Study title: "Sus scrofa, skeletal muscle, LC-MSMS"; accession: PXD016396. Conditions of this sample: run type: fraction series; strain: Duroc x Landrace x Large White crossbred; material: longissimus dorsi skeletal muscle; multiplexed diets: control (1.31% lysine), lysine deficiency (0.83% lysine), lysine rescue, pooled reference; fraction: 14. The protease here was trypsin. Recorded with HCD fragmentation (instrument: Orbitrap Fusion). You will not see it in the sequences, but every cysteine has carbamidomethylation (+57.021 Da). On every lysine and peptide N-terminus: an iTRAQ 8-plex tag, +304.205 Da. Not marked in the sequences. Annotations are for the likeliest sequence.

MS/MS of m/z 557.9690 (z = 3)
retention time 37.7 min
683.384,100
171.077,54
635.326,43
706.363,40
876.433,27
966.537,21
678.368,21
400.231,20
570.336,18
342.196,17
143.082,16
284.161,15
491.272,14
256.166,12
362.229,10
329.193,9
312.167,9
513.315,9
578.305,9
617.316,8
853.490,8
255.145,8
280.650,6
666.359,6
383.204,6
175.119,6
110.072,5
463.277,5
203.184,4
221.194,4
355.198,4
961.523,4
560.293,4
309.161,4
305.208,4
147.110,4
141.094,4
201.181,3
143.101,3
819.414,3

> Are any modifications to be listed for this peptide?
Yes. Reportable: oxidation on P6 and oxidation on P9.

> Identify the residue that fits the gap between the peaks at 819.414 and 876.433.
Gap 57.019: glycine (G), residue mass 57.021.

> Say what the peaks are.
175.119 (y1+ +R) | 329.193 (y3+ +GP) | 400.231 (y4+ +A) | 513.315 (y5+ +I) | 570.336 (y6+ +G) | 683.384 (y7+ +P(ox)) | 342.196 (y7++) | 853.490 (y9+ +GL) | 966.537 (y10+ +P(ox)) | 491.272 (b2+ +GE) | 578.305 (b3+ +S) | 635.326 (b4+ +G) | 706.363 (b5+ +A) | 819.414 (b6+ +P(ox)) | 876.433 (b7+ +G) | 255.145 (y2-NH3+) | 312.167 (y3-NH3+) | 383.204 (y4-NH3+) | 666.359 (y7-NH3+) | 560.293 (b3-H2O+) | 617.316 (b4-H2O+) | 463.277 (a2+) | 678.368 (a5+) | 143.082 (int P(ox)G-CO) | 171.077 (int P(ox)G) | 284.161 (int P(ox)GL) | 355.198 (int AP(ox)GL)

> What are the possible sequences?
GESGAP(ox)GLP(ox)GIAGPR (0.90)

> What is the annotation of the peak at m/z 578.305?
m/z 578.305 corresponds to b3+, i.e. the first 3 residues (GES), charge 1+.